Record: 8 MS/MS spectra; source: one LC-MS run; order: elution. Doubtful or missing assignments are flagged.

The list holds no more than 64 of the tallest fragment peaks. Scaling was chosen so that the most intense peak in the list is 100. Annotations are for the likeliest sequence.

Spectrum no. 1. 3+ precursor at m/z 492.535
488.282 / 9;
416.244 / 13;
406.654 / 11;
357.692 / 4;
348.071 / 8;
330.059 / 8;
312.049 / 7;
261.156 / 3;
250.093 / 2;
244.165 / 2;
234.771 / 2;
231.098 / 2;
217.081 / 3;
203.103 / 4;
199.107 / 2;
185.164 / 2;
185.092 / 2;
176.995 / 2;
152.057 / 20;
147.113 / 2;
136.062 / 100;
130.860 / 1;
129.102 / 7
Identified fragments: 147.113 -> y1+, 261.156 -> y2+, 488.282 -> y4+, 357.692 -> y6++, 129.102 -> y1-H2O+
First choice: SRS[+79.9663]PSS[+79.9663]PELNNK
Match confidence: 0.45
Alternatives: S[+79.9663]RSPSS[+79.9663]PELNNK [0.15]; SRSPS[+79.9663]S[+79.9663]PELNNK [0.10]; SRS[+79.9663]PS[+79.9663]SPELNNK [0.10]
Localization is not certain.

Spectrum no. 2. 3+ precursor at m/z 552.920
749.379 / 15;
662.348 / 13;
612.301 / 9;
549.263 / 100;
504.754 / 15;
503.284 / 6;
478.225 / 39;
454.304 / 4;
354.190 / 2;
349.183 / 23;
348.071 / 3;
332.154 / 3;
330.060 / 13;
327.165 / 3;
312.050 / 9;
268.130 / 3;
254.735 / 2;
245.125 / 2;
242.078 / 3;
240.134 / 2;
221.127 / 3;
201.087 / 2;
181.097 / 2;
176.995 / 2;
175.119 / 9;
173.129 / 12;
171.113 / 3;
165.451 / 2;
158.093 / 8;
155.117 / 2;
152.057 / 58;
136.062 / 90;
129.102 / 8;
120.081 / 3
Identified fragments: 175.119 -> y1+, 349.183 -> y3+, 478.225 -> y4+, 549.263 -> y5+, 662.348 -> y6+, 749.379 -> y7+, 158.093 -> y1-NH3+, 245.125 -> y2-NH3+, 332.154 -> y3-NH3+, 242.078 -> b3-H3PO4+, 612.301 -> b6-H3PO4+, 201.087 -> int(AE)
First choice: GDS[+79.9663]LKEPTSIAESSR
Match confidence: 0.90
Alternatives: GDSLKEPT[+79.9663]SIAESSR [0.05]
Localization is not certain.
Explained intensity: 48% | From protein: Palmitoyltransferase ZDHHC5 (ZDHHC5, Q9C0B5) | Location: 378-392 | Organism: Homo sapiens

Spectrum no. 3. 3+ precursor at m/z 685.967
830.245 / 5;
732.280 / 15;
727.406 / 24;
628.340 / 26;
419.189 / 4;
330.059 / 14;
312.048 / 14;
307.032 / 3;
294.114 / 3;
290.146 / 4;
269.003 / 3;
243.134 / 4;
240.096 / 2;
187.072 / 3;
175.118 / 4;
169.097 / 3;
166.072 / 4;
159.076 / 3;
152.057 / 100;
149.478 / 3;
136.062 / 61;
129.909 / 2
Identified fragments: 175.118 -> y1+, 290.146 -> y2+, 419.189 -> y3+, 830.245 -> y6+, 628.340 -> b5+, 727.406 -> b6+, 732.280 -> y6-H3PO4+
First choice: RTIQEVLEEQS[+79.9663]EDEDR
Match confidence: 0.90
Explained intensity: 27% | From protein: DNA ligase 1 (LIG1, P18858) | Location: 131-146 | Organism: Homo sapiens

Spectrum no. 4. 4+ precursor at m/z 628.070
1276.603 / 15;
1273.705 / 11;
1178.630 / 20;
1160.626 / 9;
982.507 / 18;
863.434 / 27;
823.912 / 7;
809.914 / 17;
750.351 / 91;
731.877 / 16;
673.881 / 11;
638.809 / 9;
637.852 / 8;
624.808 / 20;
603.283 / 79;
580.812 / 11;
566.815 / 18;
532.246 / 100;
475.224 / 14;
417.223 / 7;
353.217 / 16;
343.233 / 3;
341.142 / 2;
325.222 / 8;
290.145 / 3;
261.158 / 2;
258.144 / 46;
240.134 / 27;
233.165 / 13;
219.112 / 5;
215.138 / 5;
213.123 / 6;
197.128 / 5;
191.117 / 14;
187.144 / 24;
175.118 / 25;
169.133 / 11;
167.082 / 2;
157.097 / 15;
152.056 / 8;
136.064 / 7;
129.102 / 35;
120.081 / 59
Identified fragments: 175.118 -> y1+, 290.145 -> y2+, 475.224 -> y4+, 532.246 -> y5+, 603.283 -> y6+, 750.351 -> y7+, 863.434 -> y8+, 157.097 -> b2+, 258.144 -> b3+, 823.912 -> b15++, 240.134 -> b3-H2O+, 353.217 -> b4-H2O+, 129.102 -> a2+, 169.133 -> int(PV-CO), 187.144 -> int(TI-CO), 191.117 -> int(FA-CO), 197.128 -> int(PV), 215.138 -> int(TI), 219.112 -> int(FA), 233.165 -> int(IF-CO), 261.158 -> int(IF), 417.223 -> int(PYR), 120.081 -> Imm-F
First choice: GVTIPYRPKPSSS[+79.9663]PVIFAGGQDR
Match confidence: 0.55
Alternatives: GVTIPYRPKPSS[+79.9663]SPVIFAGGQDR [0.15]; GVTIPYRPKPS[+79.9663]SSPVIFAGGQDR [0.10]
Localization is not certain.
From protein: Poly(rC)-binding protein 2 (PCBP2, Q15366) | Location: 177-199 | Organism: Homo sapiens

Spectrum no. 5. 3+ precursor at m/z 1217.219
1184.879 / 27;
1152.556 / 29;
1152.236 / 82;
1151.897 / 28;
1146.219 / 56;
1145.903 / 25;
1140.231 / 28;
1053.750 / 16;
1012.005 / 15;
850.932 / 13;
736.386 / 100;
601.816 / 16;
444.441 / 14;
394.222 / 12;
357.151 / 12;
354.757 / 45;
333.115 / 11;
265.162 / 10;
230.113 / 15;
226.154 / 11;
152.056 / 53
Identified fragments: 601.816 -> y10++, 736.386 -> y13++, 226.154 -> b2+, 1012.005 -> y19-H3PO4++, 394.222 -> b3-H2O+
First choice: KPWTS[+79.9663]LSSESVSC[+57.0215]PQGSLS[+79.9663]PATSLMQVSERPR
Match confidence: 0.05
Alternatives: KPWTSLS[+79.9663]SESVSC[+57.0215]PQGSLS[+79.9663]PATSLMQVSERPR [0.05]; KPWTSLSS[+79.9663]ESVSC[+57.0215]PQGSLS[+79.9663]PATSLMQVSERPR [0.05]; KPWTSLSSESVS[+79.9663]C[+57.0215]PQGSLS[+79.9663]PATSLMQVSERPR [0.05]
Localization is not certain.

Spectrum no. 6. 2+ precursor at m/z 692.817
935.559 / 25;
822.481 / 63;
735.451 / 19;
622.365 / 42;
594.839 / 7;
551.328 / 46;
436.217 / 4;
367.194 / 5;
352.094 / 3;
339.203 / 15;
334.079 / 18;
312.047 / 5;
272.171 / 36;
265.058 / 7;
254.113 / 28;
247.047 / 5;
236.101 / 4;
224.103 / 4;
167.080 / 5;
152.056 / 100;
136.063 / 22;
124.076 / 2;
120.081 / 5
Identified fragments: 272.171 -> y2+, 265.058 -> b2+, 352.094 -> b3+, 551.328 -> y5-H3PO4+, 622.365 -> y6-H3PO4+, 735.451 -> y7-H3PO4+, 822.481 -> y8-H3PO4+, 935.559 -> y9-H3PO4+, 167.080 -> b2-H3PO4+, 247.047 -> b2-H2O+, 254.113 -> b3-H3PO4+, 334.079 -> b3-H2O+, 367.194 -> b4-H3PO4+
First choice: S[+79.9663]PSLSLAPLS[+79.9663]PR
Match confidence: 0.98
Explained intensity: 64% | From protein: Connector enhancer of kinase suppressor of ras 1 (CNKSR1, Q969H4) | Location: 305-316 | Organism: Homo sapiens

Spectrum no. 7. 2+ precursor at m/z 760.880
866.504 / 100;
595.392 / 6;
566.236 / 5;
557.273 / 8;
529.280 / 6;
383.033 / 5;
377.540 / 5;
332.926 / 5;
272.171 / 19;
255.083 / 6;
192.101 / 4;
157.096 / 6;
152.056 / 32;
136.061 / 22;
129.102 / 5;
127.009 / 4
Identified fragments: 272.171 -> y2+, 595.392 -> y5+, 866.504 -> y8+, 157.096 -> b2+, 557.273 -> b6-H3PO4+, 129.102 -> a2+
First choice: GVSMS[+79.9663]LPSSPLLPR
Match confidence: 0.55
Alternatives: GVS[+79.9663]MSLPSSPLLPR [0.30]
Localization is not certain.
From protein: Protein TANC1 (TANC1, Q9C0D5) | Location: 59-72 | Organism: Homo sapiens

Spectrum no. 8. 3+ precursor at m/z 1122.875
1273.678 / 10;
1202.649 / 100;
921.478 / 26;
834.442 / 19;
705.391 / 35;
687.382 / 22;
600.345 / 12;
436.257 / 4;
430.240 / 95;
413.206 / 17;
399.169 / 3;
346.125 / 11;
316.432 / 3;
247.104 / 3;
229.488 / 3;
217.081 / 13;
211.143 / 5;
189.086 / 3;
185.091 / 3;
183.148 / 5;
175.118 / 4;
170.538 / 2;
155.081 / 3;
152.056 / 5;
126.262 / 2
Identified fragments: 175.118 -> y1+, 430.240 -> y4+, 600.345 -> y6+, 687.382 -> y7+, 834.442 -> y8+, 921.478 -> y9+, 1202.649 -> y12+, 1273.678 -> y13+, 155.081 -> int(PG), 183.148 -> int(LP-CO), 185.091 -> int(PS), 189.086 -> int(ST), 211.143 -> int(LP)
First choice: VSTS[+79.9663]PVGLPSIDPSGSSPSSSSAPLASFSGIPGTR
Match confidence: 0.15
Alternatives: VSTSPVGLPSIDPSGSS[+79.9663]PSSSSAPLASFSGIPGTR [0.15]
Localization is not certain.

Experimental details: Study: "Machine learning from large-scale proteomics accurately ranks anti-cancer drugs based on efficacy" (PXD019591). The sample comes from Homo sapiens. Sample conditions: material: cancer cell line. Proteins were proteolysed with trypsin. Spectra from Q Exactive Plus.